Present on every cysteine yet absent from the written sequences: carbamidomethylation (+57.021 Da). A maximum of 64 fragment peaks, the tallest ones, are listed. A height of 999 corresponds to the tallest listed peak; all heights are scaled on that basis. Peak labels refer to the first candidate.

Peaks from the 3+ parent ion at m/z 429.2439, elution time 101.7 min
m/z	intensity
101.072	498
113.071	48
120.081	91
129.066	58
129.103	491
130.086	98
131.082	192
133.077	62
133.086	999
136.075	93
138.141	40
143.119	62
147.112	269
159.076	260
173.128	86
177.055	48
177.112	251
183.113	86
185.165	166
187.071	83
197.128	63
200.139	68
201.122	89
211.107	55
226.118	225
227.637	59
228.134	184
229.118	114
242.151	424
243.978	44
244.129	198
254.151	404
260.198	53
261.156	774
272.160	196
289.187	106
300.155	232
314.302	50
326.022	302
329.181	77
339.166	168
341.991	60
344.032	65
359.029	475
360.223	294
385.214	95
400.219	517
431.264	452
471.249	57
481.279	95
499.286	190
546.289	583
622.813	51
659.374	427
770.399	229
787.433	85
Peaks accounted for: immonium Q at 101.072 | y1-18 at 129.103 | y1-17 at 130.086 | y2^2+ at 131.082 | y1 at 147.112 | b2 at 159.076 | int SL-28 at 173.128 | int SL-18 at 183.113 | int DA at 187.071 | int QV-28 at 200.139 | int SL at 201.122 | int QV at 228.134 | int LD at 229.118 | int LQ at 242.151 | y2-17 at 244.129 | b3-18 at 254.151 | y2 at 261.156 | b3 at 272.160 | int LDA at 300.155 | int SLQ at 329.181 | y3 at 360.223 | y7-18^2+ at 385.214 | b4 at 400.219 | y4 at 431.264 | b5-18 at 481.279 | b5 at 499.286 | y5 at 546.289 | y6 at 659.374 | y7-17 at 770.399 | y7 at 787.433
Candidates, best first:
1. ASLQVQLDAVNK (confidence 99%)
PTMs: none
Precursor error: +4.7 ppm
Share of listed intensity explained: 67%
Backbone bonds with an ion: 10 of 11
Protein match: Tripartite motif-containing protein 2 (TRIM2, Q9C040)
Protein positions: 163-174
Protein's organism: Homo sapiens
Precursor neutral mass: 1284.710 Da

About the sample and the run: Sample from Homo sapiens. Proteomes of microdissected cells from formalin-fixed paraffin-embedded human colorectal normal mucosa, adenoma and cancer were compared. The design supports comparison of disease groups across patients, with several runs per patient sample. Conditions of this sample: material: colorectal tissue, microdissected cells (FFPE); clinical group: cancer. The digest was prepared with trypsin. Fragmentation mode: HCD.